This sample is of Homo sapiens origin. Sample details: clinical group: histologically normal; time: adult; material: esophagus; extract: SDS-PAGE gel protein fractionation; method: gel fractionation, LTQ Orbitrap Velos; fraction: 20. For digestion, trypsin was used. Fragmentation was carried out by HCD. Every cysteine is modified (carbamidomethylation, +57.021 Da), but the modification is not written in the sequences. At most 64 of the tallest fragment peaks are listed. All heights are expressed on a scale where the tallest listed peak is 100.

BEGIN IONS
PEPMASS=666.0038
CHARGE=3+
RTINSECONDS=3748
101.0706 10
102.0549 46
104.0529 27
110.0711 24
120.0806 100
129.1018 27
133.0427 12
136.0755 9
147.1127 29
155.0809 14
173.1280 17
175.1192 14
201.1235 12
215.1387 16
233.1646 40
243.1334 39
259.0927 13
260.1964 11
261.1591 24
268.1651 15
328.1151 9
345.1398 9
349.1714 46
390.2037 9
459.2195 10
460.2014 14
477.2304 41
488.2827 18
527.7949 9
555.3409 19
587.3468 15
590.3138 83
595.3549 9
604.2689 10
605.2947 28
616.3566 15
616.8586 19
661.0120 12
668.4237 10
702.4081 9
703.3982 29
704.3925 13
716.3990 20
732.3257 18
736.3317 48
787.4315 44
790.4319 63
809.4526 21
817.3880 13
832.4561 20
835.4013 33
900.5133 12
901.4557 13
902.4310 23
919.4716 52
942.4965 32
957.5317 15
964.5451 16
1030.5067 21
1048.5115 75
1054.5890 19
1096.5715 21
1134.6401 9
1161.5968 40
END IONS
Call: FLESQMVIEESILQSDK
Estimated probability: 99%
PTMs: none
Theoretical neutral mass: 1994.9871 Da
Precursor mass error: +1.3 ppm
Intensity explained: 66%
Source protein: Guanylate-binding protein 6 (GBP6, Q6ZN66)
Species: Homo sapiens
Stretches of unproven order: F1-L2, L13-Q14, S15-D16
Ions assigned:
y1: 147.1127
y3: 349.1714
y5: 590.3138
y6: 703.3982
y7: 790.4319
y8: 919.4716
y9: 1048.5115
y10: 1161.5968
b2: 261.1591
b3: 390.2037
b4: 477.2304
b5: 605.2947
b6: 736.3317
b7: 835.4013
y1-H2O: 129.1018
y4-NH3: 460.2014
y8-H2O: 901.4557
y9-H2O: 1030.5067
b4-H2O: 459.2195
b7-H2O: 817.3880
a2: 233.1646
int SI-CO: 173.1280
int SI: 201.1235
int LE-CO: 215.1387
int LE: 243.1334
int EE: 259.0927
int ESQ: 345.1398
imm(Q): 101.0706
imm(E): 102.0549
imm(M): 104.0529
imm(F): 120.0806